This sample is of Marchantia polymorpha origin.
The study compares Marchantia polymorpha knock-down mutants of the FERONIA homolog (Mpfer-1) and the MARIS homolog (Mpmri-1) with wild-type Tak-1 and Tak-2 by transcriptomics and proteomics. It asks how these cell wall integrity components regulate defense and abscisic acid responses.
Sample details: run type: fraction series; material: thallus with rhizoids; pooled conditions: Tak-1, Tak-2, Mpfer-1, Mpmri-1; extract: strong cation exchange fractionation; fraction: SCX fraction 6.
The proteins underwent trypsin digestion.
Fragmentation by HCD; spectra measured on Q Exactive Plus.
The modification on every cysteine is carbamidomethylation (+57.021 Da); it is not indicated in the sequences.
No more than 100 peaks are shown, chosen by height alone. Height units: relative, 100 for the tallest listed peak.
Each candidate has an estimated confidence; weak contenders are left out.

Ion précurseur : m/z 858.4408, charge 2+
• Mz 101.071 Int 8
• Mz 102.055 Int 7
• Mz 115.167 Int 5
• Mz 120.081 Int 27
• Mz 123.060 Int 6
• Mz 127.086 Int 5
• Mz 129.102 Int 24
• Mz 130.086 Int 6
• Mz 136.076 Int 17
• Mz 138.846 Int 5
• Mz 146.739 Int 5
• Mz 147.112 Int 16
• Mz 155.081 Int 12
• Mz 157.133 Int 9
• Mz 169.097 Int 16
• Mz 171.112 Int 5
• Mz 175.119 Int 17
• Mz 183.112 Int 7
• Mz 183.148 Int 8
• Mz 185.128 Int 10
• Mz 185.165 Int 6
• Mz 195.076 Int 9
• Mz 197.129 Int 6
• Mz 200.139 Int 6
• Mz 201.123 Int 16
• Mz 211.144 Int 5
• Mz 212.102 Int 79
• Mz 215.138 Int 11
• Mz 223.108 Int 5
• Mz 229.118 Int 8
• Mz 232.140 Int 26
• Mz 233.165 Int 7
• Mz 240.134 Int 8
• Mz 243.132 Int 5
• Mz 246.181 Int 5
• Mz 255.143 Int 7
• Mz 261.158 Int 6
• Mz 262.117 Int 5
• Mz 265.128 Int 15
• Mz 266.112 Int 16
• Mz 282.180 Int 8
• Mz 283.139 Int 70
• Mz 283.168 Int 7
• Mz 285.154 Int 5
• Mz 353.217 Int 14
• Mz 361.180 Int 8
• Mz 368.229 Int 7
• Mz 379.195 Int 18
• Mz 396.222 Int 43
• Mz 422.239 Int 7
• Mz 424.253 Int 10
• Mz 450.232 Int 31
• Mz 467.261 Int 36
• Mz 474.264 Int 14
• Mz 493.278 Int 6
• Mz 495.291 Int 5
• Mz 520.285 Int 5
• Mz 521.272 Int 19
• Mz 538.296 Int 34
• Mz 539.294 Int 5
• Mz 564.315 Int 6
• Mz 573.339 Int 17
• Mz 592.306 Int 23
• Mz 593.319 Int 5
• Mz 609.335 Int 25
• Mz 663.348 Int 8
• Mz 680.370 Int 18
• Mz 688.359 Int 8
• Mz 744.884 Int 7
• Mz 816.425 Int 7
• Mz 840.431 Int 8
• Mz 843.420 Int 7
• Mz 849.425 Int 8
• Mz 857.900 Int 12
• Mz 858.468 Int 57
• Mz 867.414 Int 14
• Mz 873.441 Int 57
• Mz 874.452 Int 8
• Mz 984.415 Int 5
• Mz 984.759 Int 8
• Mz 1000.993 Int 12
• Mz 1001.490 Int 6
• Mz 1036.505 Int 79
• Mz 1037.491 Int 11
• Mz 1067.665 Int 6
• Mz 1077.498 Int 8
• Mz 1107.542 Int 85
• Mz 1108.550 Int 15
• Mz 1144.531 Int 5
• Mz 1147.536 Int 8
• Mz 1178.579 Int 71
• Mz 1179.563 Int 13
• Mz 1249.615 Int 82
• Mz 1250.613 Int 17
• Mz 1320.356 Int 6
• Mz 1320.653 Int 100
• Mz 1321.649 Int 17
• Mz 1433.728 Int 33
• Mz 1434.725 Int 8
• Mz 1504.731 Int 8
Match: NPALAAAAYGQDVIEGR
Conf.: 99%
Modified residues: none
Mass error: +1.9 ppm
Bond coverage: 15 of 16
Neutral mass: 1714.867 Da
Order not fixed by the main ion series: N1-P2
Explained peaks: 101.071 (Q immonium) | 102.055 (E immonium) | 136.076 (Y immonium) | 157.133 (internal-AL-28) | 169.097 (internal-PA) | 175.119 (y1) | 185.128 (internal-AL) | 195.076 (b2-17) | 212.102 (b2) | 215.138 (internal-IE-28) | 232.140 (y2) | 243.132 (internal-IE) | 255.143 (a3) | 265.128 (b3-18) | 266.112 (b3-17) | 282.180 (internal-PAL) | 283.139 (b3) | 285.154 (internal-AAAA) | 353.217 (internal-PALA) | 361.180 (y3) | 368.229 (a4) | 379.195 (b4-17) | 396.222 (b4) | 424.253 (internal-PALAA) | 450.232 (b5-17) | 467.261 (b5) | 474.264 (y4) | 495.291 (internal-PALAAA) | 520.285 (b6-18) | 521.272 (b6-17) | 538.296 (b6) | 573.339 (y5) | 592.306 (b7-17) | 609.335 (b7) | 663.348 (b8-17) | 680.370 (b8) | 688.359 (y6) | 816.425 (y7) | 849.425 (p-18^2) | 873.441 (y8) | 874.452 (y8 13C) | 1036.505 (y9) | 1107.542 (y10) | 1108.550 (y10 13C) | 1178.579 (y11) | 1249.615 (y12) | 1250.613 (y12 13C) | 1320.653 (y13) | 1321.649 (y13 13C) | 1433.728 (y14) | 1434.725 (y14 13C)